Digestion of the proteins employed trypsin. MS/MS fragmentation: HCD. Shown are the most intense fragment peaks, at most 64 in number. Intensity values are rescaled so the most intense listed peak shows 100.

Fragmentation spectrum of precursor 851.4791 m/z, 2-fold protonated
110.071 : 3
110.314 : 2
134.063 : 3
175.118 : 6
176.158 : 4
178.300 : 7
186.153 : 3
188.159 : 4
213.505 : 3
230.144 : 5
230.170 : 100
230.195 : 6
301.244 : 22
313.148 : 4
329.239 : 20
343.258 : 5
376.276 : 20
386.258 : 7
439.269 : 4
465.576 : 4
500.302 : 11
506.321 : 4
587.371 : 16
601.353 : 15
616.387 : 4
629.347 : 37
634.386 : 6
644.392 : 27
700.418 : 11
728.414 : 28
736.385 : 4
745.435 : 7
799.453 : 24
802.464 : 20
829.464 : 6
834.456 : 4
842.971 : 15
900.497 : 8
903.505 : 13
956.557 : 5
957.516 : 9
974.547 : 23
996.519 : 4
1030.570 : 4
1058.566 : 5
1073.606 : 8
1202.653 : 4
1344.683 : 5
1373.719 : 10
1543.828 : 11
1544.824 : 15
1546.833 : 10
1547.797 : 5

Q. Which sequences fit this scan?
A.
- (+229.16)-VGNEVATGTGPNK(+229.16) - 0.99

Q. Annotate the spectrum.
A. [(376.276, "y1"), (587.371, "y3"), (644.392, "y4"), (745.435, "y5"), (802.464, "y6"), (903.505, "y7"), (974.547, "y8"), (1073.606, "y9"), (1202.653, "y10"), (1373.719, "y12"), (329.239, "b1"), (386.258, "b2"), (500.302, "b3"), (629.347, "b4"), (728.414, "b5"), (799.453, "b6"), (900.497, "b7"), (957.516, "b8"), (1058.566, "b9"), (301.244, "a1"), (601.353, "a4"), (700.418, "a5"), (1030.570, "a9"), (842.971, "precursor-NH3^2+"), (313.148, "int GTGP"), (230.170, "whole tag")]

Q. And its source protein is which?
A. Double-stranded RNA-binding protein Staufen homolog 2 (STAU2, Q9NUL3, Homo sapiens), residues 346 to 358; it is shared, with other genes numbering 1.

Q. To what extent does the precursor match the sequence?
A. With a calculated m/z of 851.4804, the error comes to -1.6 ppm.

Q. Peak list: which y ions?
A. y1, y3, y4, y5, y6, y7, y8, y9, y10 and y12.